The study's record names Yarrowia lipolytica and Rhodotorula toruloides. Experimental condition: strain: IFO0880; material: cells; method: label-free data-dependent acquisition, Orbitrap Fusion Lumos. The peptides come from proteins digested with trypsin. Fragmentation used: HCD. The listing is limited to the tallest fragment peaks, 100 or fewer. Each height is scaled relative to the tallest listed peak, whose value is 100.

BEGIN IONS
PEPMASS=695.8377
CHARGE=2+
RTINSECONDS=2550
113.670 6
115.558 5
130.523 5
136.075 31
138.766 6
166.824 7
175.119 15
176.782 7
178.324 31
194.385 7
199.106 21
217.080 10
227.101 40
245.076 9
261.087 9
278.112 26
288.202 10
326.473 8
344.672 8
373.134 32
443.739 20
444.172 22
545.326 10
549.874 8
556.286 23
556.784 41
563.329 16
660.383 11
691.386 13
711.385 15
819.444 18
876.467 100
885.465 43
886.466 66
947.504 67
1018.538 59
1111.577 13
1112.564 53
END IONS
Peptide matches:
#1 DEQAAGQQFQLR (very high, 99%)
Calculated monoisotopic mass: 1389.6637 Da; Bonds covered: 9 of 11; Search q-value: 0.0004; Protein match: BY PROTMAP: gi|647401991|emb|CDR48298.1| RHTO0S17e00672g1_1 [Rhodosporidium toruloides] (FGENESH: predicted gene_13.122, A0A0K3CT76); Residues: 334-345; Order not fixed by the main ion series: D1-E2, F9-Q10
Peaks accounted for: {"175.119": "y1+", "288.202": "y2+", "563.329": "y4+", "691.386": "y5+", "819.444": "y6+", "876.467": "y7+", "947.504": "y8+", "1018.538": "y9+", "245.076": "b2+", "373.134": "b3+", "444.172": "b4+", "217.080": "a2+"}